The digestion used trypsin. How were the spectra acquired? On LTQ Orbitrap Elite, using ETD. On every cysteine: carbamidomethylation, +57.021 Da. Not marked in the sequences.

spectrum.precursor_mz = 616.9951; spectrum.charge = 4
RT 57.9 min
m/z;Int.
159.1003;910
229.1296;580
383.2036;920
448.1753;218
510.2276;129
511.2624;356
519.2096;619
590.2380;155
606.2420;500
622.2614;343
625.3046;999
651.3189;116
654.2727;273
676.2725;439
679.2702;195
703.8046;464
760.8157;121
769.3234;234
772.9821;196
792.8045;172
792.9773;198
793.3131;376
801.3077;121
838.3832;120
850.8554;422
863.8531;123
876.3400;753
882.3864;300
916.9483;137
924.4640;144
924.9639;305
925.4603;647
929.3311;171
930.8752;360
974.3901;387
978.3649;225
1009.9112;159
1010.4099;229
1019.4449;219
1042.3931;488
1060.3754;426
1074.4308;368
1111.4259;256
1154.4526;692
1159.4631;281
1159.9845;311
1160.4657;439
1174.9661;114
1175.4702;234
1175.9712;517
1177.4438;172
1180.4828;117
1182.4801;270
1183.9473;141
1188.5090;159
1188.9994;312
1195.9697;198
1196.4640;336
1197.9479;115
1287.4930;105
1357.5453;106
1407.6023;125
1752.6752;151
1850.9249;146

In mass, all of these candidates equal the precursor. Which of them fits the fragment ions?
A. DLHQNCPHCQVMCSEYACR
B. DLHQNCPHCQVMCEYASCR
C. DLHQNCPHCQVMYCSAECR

Option C, DLHQNCPHCQVMYCSAECR. Matched ions (c and z): 20 for A, 20 for B and 26 for C.

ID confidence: 99%
Peak labels: 159.1003 is z1; 383.2036 is c3; 448.1753 is z3; 510.2276 is c8++; 511.2624 is c4; 519.2096 is z4; 590.2380 is c9++; 606.2420 is z5; 622.2614 is y5; 625.3046 is c5; 654.2727 is c10++; 703.8046 is c11++; 769.3234 is c12++; 792.8045 is z12++; 850.8554 is c13++; 882.3864 is c7; 929.3311 is z7; 930.8752 is c14++; 974.3901 is c15++; 978.3649 is z15++; 1009.9112 is c16++; 1010.4099 is c16++ 13C; 1019.4449 is c8; 1042.3931 is z16++; 1060.3754 is z8; 1074.4308 is c17++; 1154.4526 is c18++; 1175.4702 is y9; 1287.4930 is z10